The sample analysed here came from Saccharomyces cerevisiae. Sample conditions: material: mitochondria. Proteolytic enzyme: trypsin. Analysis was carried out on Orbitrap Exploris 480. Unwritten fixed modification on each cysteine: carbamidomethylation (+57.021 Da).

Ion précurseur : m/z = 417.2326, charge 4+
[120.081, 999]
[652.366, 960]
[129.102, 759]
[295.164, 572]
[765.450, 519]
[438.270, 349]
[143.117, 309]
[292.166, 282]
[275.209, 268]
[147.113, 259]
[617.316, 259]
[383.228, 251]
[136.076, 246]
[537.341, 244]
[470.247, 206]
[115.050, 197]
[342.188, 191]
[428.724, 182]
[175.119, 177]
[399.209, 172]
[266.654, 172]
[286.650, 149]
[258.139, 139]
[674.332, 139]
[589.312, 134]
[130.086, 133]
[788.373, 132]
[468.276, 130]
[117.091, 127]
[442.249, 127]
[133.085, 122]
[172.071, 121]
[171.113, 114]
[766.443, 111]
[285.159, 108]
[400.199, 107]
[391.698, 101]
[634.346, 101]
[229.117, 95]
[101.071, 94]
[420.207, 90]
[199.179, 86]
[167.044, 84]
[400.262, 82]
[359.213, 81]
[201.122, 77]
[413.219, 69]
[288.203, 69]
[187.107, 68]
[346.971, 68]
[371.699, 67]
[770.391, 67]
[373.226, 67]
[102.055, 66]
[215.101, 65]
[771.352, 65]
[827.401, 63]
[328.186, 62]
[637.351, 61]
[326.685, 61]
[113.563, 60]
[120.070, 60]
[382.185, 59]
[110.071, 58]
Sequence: GGARQFNGLIDVYKK 0.99
Molecular formula: C75H120N22O21
Calculated monoisotopic mass: 1664.8998 Da
Precursor mass error: +0.9 ppm
Bond coverage: 12 of 14
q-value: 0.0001
Protein: ADP,ATP carrier protein 2 (PET9, P18239)
Protein positions: 165-179
Neutral mass: 1664.901 Da
Peak assignments:
ion	m/z
Q immonium	101.071
b2	115.050
F immonium	120.081
y1-18	129.102
y1-17	130.086
Y immonium	136.076
internal-GL-28	143.117
y1	147.113
internal-GL	171.113
internal-NG	172.071
internal-DV-28	187.107
internal-ID-28	201.122
internal-DV	215.101
internal-ID	229.117
y2	275.209
internal-YK	292.166
y5^2+	326.685
internal-IDV	328.186
b4	342.188
y6^2+	383.228
y3	438.270
y11^3+	442.249
y8^2+	468.276
b5	470.247
y4	537.341
b6	617.316
y5-18	634.346
y5	652.366
y6	765.450
b8-17	771.352
b8	788.373